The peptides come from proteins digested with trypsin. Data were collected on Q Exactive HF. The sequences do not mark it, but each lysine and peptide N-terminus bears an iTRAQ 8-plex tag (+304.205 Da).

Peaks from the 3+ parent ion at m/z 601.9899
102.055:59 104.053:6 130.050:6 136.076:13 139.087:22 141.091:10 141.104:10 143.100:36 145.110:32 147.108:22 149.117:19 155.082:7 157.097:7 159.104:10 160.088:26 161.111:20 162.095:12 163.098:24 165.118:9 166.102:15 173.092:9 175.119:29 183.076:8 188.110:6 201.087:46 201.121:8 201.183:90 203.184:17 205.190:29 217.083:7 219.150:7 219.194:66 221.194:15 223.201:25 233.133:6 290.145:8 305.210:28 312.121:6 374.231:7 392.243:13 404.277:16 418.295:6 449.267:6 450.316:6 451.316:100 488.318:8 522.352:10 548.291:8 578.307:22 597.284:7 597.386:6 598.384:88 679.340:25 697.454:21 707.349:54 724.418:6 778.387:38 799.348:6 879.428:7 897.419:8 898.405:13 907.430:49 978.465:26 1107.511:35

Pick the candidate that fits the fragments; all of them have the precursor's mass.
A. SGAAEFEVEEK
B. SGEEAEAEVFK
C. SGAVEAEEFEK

Answer: B
A count of matched b and y ions gives 3 for A, 11 for B and 3 for C.

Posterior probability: 0.99
Fragment annotation: 102.055 is imm(E) | 305.210 is intact tag | 392.243 is b1 | 449.267 is b2 | 451.316 is y1 | 578.307 is b3 | 598.384 is y2 | 697.454 is y3 | 707.349 is b4 | 778.387 is b5 | 879.428 is a6 | 907.430 is b6 | 978.465 is b7 | 1107.511 is b8